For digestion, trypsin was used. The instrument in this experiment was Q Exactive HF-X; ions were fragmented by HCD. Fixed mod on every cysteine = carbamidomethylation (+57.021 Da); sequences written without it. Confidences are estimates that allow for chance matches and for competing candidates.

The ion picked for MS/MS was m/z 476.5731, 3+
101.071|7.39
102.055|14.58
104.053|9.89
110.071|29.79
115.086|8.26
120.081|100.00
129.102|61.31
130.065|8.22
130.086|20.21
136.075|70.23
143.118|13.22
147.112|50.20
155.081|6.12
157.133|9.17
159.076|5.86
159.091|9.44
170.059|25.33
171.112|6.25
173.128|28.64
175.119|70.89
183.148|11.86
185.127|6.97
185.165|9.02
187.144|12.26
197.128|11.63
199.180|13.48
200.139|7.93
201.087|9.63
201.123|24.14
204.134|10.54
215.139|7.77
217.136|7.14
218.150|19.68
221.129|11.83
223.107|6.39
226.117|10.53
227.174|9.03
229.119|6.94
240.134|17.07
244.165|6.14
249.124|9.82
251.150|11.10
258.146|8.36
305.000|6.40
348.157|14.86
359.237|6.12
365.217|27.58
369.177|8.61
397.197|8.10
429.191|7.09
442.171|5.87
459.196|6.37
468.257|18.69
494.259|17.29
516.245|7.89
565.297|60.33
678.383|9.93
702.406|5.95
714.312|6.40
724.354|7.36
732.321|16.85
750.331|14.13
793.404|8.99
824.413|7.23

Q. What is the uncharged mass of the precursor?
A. 1426.697 Da, which is the difference m/z − 1.00728 multiplied by 3.

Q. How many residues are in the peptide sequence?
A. Length: 12 residues.

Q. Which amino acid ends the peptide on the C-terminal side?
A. Lysine (K)

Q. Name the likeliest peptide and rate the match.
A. EKEFTDIAEFAK
Chance of being right: 99%
Close rivals: n/a

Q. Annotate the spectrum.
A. [(147.112, "y1"), (218.150, "y2"), (365.217, "y3"), (494.259, "y4"), (565.297, "y5"), (678.383, "y6"), (793.404, "y7"), (258.146, "b2"), (750.331, "b6"), (129.102, "y1-H2O"), (130.086, "y1-NH3"), (200.139, "y2-H2O"), (201.123, "y2-NH3"), (240.134, "b2-H2O"), (369.177, "b3-H2O"), (516.245, "b4-H2O"), (732.321, "b6-H2O"), (102.055, "a1"), (348.157, "internal-AEF"), (120.081, "imm F")]

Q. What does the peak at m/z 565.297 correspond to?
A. The annotation at m/z 565.297 is y5, which stands for the last 5 residues (AEFAK), charge 1+.

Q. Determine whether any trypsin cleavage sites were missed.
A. The number of missed sites is 1: after K2.

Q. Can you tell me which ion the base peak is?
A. Ion: imm F. m/z: 120.081. Corresponds to the immonium ion of phenylalanine.

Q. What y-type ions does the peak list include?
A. y1, y2, y3, y4, y5, y6 and y7.